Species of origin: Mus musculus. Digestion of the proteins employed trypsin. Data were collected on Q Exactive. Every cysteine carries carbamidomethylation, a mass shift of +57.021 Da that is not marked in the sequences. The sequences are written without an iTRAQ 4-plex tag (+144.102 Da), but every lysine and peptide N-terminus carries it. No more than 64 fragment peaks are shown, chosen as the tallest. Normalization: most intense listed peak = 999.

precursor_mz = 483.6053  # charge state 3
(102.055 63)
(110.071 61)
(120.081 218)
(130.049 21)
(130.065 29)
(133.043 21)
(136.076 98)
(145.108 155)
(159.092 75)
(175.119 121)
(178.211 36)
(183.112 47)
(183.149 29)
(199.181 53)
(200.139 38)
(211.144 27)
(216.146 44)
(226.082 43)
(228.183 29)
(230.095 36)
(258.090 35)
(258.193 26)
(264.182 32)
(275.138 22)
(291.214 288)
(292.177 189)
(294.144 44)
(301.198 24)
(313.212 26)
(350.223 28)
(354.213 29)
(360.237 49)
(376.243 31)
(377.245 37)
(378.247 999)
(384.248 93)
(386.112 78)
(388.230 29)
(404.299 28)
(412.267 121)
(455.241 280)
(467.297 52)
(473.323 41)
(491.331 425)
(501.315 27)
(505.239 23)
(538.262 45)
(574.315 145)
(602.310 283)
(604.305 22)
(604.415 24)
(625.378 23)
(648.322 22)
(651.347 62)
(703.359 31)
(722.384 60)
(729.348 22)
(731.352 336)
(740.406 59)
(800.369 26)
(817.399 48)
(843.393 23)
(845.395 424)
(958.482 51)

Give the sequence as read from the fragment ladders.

The neutral mass is 1447.794 Da for the 3+ precursor at m/z 483.6053.

Stepping through the y ions from the C-terminus, beginning from water plus a proton (19.018):
y1 291.214: +272.196 = K(+144.10)
y2 378.247: +87.033 = S
y3 491.331: +113.084 = L/I
y4 604.415: +113.084 = L/I
Step from the last y ion to MH+: 844.39 = residues left unassigned

Start at 1.007 (a proton) and follow the b series from the N-terminus:
b1 292.177: +291.170 = F with the terminal +144.10
b2 455.241: +163.064 = Y
b3 602.310: +147.069 = F
b4 731.352: +129.042 = E
b5 845.395: +114.043 = N
b6 958.482: +113.087 = L/I
End of the b ladder to MH+ - H2O: 472.31 = residues left unassigned

The match is FYFENLLSK (calculated mass 1447.795 Da). Caveat: nothing in these steps tells L from I.

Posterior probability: 0.99
Explained peaks: 291.214 = y1; 378.247 = y2; 491.331 = y3; 604.415 = y4; 292.177 = b1; 455.241 = b2; 602.310 = b3; 731.352 = b4; 845.395 = b5; 958.482 = b6; 360.237 = y2-H2O; 473.323 = y3-H2O; 264.182 = a1; 574.315 = a3; 703.359 = a4; 817.399 = a5; 102.055 = immonium E; 120.081 = immonium F; 136.076 = immonium Y; 145.108 = whole tag